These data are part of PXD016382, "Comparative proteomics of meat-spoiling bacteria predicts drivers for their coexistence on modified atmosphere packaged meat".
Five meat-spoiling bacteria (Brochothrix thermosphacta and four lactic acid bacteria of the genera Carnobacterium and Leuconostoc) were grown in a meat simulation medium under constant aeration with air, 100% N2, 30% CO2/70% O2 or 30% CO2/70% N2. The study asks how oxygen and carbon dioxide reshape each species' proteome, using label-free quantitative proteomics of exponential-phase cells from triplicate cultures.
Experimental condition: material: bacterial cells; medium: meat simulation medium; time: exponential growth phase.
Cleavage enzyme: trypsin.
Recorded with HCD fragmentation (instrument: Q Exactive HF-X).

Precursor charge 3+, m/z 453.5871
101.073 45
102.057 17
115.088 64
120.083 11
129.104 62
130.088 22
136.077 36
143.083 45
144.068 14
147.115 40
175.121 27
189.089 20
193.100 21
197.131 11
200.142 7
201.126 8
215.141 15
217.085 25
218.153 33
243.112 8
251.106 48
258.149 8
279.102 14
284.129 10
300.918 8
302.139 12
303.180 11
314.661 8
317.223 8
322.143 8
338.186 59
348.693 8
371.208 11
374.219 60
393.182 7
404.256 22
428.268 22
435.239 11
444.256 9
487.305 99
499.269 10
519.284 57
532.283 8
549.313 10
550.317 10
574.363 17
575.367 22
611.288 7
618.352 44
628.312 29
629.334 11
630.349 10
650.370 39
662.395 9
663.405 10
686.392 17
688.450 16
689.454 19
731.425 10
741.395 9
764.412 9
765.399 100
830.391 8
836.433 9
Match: [+57.0215]-ANKQELVDSVAK
Assignment confidence: leaning
Neutral mass: 1357.739 Da
Fragment matches: 101.073 [a1] | 102.057 [imm E] | 129.104 [y1-H2O] | 130.088 [y1-NH3] | 147.115 [y1] | 200.142 [y2-H2O] | 201.126 [y2-NH3] | 218.153 [y2] | 243.112 [b2] | 258.149 [int. SVA] | 284.129 [int. VDS-H2O] | 302.139 [int. VDS] | 314.661 [b5++] | 317.223 [y3] | 371.208 [b3] | 404.256 [y4] | 499.269 [b4] | 519.284 [y5] | 611.288 [b5-NH3] | 618.352 [y6] | 628.312 [b5] | 741.395 [b6]